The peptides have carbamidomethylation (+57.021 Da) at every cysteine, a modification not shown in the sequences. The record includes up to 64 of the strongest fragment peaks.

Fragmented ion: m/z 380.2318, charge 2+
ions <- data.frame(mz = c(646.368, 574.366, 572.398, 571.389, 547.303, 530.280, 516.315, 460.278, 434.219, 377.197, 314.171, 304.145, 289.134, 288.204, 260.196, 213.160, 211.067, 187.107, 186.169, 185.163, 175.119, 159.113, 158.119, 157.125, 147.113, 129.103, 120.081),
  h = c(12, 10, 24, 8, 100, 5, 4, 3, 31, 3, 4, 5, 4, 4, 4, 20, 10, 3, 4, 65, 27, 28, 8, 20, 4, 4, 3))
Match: LVLGAMR, 99%
Elemental formula: C33H62N10O8S | Precursor error: +2.3 ppm | Matched intensity: 64% | Cleavages seen: 5 of 6 | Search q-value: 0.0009 | Source protein: Penicillin-binding protein, 1A family (BruAb1_0114, Q57FQ4) | Organism: Brucella abortus
Fragment ions: 175.12 [y1] | 377.20 [y3] | 434.22 [y4] | 547.30 [y5] | 646.37 [y6] | 213.16 [b2] | 289.13 [y2-NH3] | 530.28 [y5-NH3] | 185.16 [a2]

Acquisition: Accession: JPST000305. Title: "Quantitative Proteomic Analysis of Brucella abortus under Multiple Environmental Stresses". The material is from Brucella abortus. Experimental condition: strain: 104-M; material: cells. Proteins were cut into peptides with trypsin. The measurements were made on Q Exactive.